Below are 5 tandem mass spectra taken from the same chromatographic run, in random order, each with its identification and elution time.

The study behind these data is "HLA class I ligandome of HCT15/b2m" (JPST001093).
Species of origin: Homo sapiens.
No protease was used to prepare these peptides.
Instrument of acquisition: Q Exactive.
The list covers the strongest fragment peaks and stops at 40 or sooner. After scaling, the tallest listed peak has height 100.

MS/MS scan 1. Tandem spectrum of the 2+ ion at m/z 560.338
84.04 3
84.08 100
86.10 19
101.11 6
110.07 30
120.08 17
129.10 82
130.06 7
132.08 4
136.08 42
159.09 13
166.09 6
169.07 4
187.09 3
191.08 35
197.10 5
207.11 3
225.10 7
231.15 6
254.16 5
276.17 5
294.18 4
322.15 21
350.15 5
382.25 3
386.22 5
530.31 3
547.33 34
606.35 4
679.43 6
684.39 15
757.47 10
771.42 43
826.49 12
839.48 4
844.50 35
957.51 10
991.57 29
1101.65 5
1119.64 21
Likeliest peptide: KFSPRPLKF
Confidence: firm, 99%
Other possibilities: n/a
Peak assignments:
166.09	y1
294.18	y2
757.47	y6
844.50	y7
991.57	y8
276.17	b2
826.49	b7
101.11	a1
84.08	imm(K-NH3)
86.10	imm(L/I)
120.08	imm(F)
Another precursor seems to contribute: YWSHPRKF [z=2] - b2 350.15, y4 547.33, y5 684.39, y6 771.42, y7 957.51
tR = 32.8 min

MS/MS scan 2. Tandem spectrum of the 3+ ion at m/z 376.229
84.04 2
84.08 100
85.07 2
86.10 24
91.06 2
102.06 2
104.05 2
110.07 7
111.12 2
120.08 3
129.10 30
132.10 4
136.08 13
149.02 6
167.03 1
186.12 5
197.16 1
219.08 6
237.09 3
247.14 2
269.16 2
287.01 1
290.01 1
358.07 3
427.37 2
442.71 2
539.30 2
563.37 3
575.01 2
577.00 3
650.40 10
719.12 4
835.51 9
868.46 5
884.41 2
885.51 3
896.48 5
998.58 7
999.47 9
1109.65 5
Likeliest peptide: KYGKSFRKL
Confidence: firm, 99%
Other possibilities: n/a
Peak assignments:
132.10	y1
563.37	y4
650.40	y5
835.51	y7
998.58	y8
84.08	imm(K-NH3)
86.10	imm(L/I)
120.08	imm(F)
136.08	imm(Y)
tR = 16.0 min

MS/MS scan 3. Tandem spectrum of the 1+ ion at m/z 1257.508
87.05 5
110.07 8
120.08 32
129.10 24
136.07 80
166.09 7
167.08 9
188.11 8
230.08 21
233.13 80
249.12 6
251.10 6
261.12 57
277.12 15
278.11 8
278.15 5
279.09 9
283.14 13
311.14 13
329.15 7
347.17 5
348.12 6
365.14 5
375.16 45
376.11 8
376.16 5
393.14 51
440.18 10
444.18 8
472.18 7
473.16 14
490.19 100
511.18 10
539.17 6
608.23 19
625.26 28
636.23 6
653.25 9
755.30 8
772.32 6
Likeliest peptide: PYNDYFEYF
Confidence: firm, 99%
Other possibilities: n/a
Peak assignments:
166.09	y1
329.15	y2
261.12	b2
375.16	b3
490.19	b4
653.25	b5
311.14	y2-H2O
440.18	y3-H2O
472.18	b4-H2O
473.16	b4-NH3
636.23	b5-NH3
233.13	a2
347.17	a3
625.26	a5
230.08	internal ND
249.12	internal FE-CO
251.10	internal DY-CO
277.12	internal FE
278.11	internal YN
279.09	internal DY
393.14	internal YND
87.05	imm(N)
120.08	imm(F)
136.07	imm(Y)
tR = 73.6 min

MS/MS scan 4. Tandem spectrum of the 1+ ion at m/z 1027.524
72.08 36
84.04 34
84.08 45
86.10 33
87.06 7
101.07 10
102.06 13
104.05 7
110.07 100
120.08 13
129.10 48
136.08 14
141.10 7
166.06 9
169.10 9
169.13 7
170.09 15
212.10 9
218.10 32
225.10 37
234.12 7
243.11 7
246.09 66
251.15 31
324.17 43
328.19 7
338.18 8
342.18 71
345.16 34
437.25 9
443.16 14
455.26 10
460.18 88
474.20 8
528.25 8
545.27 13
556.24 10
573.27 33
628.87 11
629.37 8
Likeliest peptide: NMVDIIHSV
Confidence: firm, 99%
Other possibilities: n/a
Peak assignments:
342.18	y3
455.26	y4
246.09	b2
345.16	b3
460.18	b4
573.27	b5
324.17	y3-H2O
437.25	y4-H2O
443.16	b4-NH3
556.24	b5-NH3
87.06	a1
218.10	a2
545.27	a5
225.10	internal HS
251.15	internal IH
328.19	internal VDI
338.18	internal IHS
72.08	imm(V)
86.10	imm(L/I)
104.05	imm(M)
110.07	imm(H)
tR = 56.3 min

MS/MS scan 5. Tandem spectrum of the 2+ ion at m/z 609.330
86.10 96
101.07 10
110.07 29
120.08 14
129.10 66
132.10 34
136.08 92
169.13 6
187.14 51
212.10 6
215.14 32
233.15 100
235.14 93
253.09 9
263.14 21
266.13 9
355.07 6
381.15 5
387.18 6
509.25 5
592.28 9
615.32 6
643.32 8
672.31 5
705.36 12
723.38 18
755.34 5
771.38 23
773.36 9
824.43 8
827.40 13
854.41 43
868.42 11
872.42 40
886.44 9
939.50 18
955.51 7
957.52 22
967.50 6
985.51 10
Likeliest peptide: VYKDHQTITI
Confidence: firm, 99%
Other possibilities: n/a
Peak assignments:
132.10	y1
233.15	y2
955.51	y8
263.14	b2
643.32	b5
771.38	b6
872.42	b7
985.51	b8
215.14	y2-H2O
854.41	b7-H2O
967.50	b8-H2O
235.14	a2
615.32	a5
957.52	a8
253.09	internal DH
266.13	internal HQ
381.15	internal DHQ
509.25	internal KDHQ
86.10	imm(L/I)
101.07	imm(Q)
110.07	imm(H)
136.08	imm(Y)
tR = 30.4 min